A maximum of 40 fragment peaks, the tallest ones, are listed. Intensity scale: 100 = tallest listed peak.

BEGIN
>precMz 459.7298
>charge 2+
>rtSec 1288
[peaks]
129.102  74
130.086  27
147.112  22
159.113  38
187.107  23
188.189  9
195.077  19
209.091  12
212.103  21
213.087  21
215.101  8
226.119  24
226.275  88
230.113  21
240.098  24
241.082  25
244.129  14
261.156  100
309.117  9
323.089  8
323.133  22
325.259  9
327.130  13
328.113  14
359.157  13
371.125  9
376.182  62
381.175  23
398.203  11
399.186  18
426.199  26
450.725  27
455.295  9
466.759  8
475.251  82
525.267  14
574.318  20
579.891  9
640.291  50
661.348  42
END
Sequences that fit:
- QESVVDNK (confidence 0.99)
Modified residues: none
Formula: C37H63N11O16
Monoisotopic mass: 917.4454 Da
Precursor error: -0.4 ppm
Share of listed intensity explained: 69%
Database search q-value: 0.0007
Protein: Small ribosomal subunit protein uS3c (rps3, A0A218N8I0)
Taxon: Chlamydomonas reinhardtii
Order taken from the database: Q1-E2
Peak assignments:
m/z 261.156: y2
m/z 475.251: y4
m/z 129.102: y1-H2O
m/z 376.182: y3
m/z 640.291: b6-H2O
m/z 661.348: y6
m/z 159.113: int. SV-CO
m/z 130.086: y1-NH3
m/z 450.725: p-H2O(2+)
m/z 426.199: b4-H2O
m/z 241.082: b2-NH3
m/z 240.098: b2-H2O
m/z 187.107: int. SV
m/z 147.112: y1
m/z 230.113: a2
m/z 574.318: y5
m/z 328.113: b3-NH3
m/z 244.129: y2-NH3
m/z 525.267: b5-H2O
m/z 327.130: b3-H2O
m/z 359.157: y3-NH3
m/z 215.101: int. VD

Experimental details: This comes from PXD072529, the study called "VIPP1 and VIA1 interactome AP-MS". The study covers Synechocystis sp. PCC 6803 and Chlamydomonas reinhardtii. Digitonin lysis, anti-VIPP1 (Protein A Dynabeads) or anti-FLAG M2 immunoprecipitation, SDS-PAGE, in-gel reduction, alkylation and trypsin digestion; nano-LC C18 with Orbitrap Exploris 480 FAIMS DDA or Orbitrap Astral DIA. Conditions of this sample: extract: co-immunoprecipitation eluate, in-gel trypsin digest. Digestion of the proteins employed trypsin. Fragmentation mode: HCD.